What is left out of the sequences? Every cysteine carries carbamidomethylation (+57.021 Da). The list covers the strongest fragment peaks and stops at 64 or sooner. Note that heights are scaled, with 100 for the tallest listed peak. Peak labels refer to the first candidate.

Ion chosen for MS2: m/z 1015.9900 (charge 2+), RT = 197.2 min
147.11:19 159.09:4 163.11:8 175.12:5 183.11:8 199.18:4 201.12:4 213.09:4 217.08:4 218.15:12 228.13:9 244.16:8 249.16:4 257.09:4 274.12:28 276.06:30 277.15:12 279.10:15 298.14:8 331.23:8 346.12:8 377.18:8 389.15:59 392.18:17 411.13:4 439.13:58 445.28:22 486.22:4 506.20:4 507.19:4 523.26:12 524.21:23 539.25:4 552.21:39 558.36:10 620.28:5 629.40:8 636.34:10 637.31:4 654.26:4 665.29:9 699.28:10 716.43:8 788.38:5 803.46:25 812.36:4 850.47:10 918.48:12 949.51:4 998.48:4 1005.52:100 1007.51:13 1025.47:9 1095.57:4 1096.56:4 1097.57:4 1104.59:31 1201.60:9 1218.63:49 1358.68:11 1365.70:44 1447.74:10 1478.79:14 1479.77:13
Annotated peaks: 147.11 is y1 | 201.12 is y2-NH3 | 218.15 is y2 | 228.13 is internal-LN | 249.16 is internal-YL-CO | 274.12 is b2 | 276.06 is internal-CD | 277.15 is internal-YL | 279.10 is internal-DY | 331.23 is y3 | 389.15 is b3 | 392.18 is internal-DYL | 439.13 is internal-CDY | 445.28 is y4 | 539.25 is internal-DYLF | 552.21 is b4 | 558.36 is y5 | 629.40 is y6 | 665.29 is b5 | 716.43 is y7 | 803.46 is y8 | 812.36 is b6 | 918.48 is y9 | 1005.52 is y10 | 1025.47 is b8 | 1104.59 is y11 | 1201.60 is y12-NH3 | 1218.63 is y12 | 1365.70 is y13 | 1478.79 is y14
First choice: ICDYLFNVSDSSALNLAK via the M+1 peak (90%)
Modified residues: only the fixed ones; Elemental formula: C89H140N22O30S; Calculated mass: 2028.9826 Da; Protein match: Double-stranded RNA-specific adenosine deaminase (ADAR, P55265); Position in protein: 303-320; Observed mass: 2029.965 Da (M+1 peak)

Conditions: The sample is from Homo sapiens. Sample conditions: material: glioblastoma cell line cells. For these spectra the fragmentation method was HCD.